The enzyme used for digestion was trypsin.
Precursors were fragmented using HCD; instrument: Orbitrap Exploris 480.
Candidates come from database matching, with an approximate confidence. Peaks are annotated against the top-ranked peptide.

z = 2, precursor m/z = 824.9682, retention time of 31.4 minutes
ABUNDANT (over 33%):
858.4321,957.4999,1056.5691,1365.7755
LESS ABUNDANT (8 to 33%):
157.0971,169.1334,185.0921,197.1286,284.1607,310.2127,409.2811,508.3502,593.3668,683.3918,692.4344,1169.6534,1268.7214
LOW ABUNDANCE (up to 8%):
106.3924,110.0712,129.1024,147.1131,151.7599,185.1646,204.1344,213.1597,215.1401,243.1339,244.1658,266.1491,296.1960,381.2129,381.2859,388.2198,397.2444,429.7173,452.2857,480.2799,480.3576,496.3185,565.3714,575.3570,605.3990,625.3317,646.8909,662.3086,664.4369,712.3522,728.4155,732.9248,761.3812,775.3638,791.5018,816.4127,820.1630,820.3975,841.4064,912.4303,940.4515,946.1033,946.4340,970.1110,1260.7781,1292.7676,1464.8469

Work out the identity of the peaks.
157.10: a2+
169.13: internal PV-CO
185.09: b2+
185.16: internal VL-CO
197.13: internal PV
213.16: internal VL
266.15: b3-H2O+
284.16: b3+
296.20: internal VPV
310.21: internal PVL
381.21: b4+
397.24: internal VPVT
409.28: internal VPVL
429.72: y7++
452.29: a5+
480.28: b5+
508.35: internal PVLVV
565.37: a6+
575.36: b6-H2O+
593.37: b6+
605.40: internal PVPVLV
662.31: y5+
664.44: a7+
683.39: y12++
692.43: b7+
732.92: y13++
761.38: y6+
791.50: b8+
841.41: y7-NH3+
858.43: y7+
957.50: y8+
1056.57: y9+
1169.65: y10+
1268.72: y11+
1365.78: y12+
1464.85: y13+

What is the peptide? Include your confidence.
{"SPVPVLVVPVTREEQ": 0.99}

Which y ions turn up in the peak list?
y5, y6, y7, y8, y9, y10, y11, y12 and y13.

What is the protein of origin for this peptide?
Universal stress protein (Amuc_0071, B2ULC7), residues 142 to 156.

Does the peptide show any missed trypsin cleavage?
1, located after R12.